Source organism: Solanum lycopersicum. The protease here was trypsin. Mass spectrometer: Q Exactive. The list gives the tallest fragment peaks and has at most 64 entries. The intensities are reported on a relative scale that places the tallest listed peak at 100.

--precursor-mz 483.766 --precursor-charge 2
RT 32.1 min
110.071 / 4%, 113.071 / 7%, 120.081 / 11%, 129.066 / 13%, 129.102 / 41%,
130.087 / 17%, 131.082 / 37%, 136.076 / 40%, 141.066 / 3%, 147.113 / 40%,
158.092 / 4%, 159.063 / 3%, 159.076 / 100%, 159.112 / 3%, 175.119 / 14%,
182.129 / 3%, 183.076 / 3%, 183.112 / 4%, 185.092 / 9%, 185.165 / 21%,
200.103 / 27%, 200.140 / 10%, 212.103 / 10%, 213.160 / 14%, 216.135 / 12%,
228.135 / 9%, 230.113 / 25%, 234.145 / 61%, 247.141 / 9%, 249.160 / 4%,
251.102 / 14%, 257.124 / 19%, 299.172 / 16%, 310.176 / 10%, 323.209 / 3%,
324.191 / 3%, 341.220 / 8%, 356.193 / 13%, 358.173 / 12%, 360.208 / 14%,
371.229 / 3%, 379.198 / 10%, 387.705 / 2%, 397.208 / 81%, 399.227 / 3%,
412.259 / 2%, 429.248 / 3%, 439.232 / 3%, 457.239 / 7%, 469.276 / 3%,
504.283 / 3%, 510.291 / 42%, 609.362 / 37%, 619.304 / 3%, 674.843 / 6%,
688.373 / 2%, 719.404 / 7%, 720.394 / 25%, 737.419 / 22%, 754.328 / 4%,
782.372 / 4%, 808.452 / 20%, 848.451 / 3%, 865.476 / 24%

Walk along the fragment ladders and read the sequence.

Precursor (2+) at m/z 483.766: neutral mass 965.517 Da.

Start at 19.018 (water plus a proton) and follow the y series from the C-terminus:
y1 147.113: +128.095 = K
y2 234.145: +87.032 = S
y3 397.208: +163.063 = Y
y4 510.291: +113.083 = L/I
y5 609.362: +99.071 = V
y6 737.419: +128.057 = Q
y7 808.452: +71.033 = A
y8 865.476: +57.024 = G
Subtract the last y ion from the whole peptide (MH+): 101.05 = T

b series, N-terminal residue first, counted from a proton (1.007):
b2 159.076: +158.069 = tentatively A + S, or G + T, order unknown
b3 230.113: +71.037 = A
b4 358.173: +128.060 = Q
b5 457.239: +99.066 = V

The matched sequence, TGAQVIYSK, has a theoretical mass of 965.518 Da. The steps do not tell L from I, so the letters chosen there are not shown by the ladders.

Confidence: 0.99
Matched peaks: b2 (159.076) | y3 (397.208) | y2 (234.145) | y4 (510.291) | y1-H2O (129.102) | imm Y (136.076) | y1 (147.113) | y5 (609.362) | a2 (131.082) | internal AQ (200.103) | y6-NH3 (720.394) | b3 (230.113) | y8 (865.476) | y6 (737.419) | internal VI-CO (185.165) | y7 (808.452) | internal GAQ (257.124) | y1-NH3 (130.087) | internal AQV (299.172) | internal YS (251.102) | internal VI (213.160) | y6-H2O 2+ (360.208) | internal GAQV (356.193) | internal GA (129.066) | y2-H2O (216.135) | b4 (358.173) | internal QV-CO (200.140) | b3-H2O (212.103) | y3-H2O (379.198) | internal QV (228.135) | internal QVI (341.220) | y6-H2O (719.404) | b5 (457.239) | b2-H2O (141.066) | b5-H2O (439.232) | y8-NH3 (848.451) | internal QVIY (504.283) | a5 (429.248)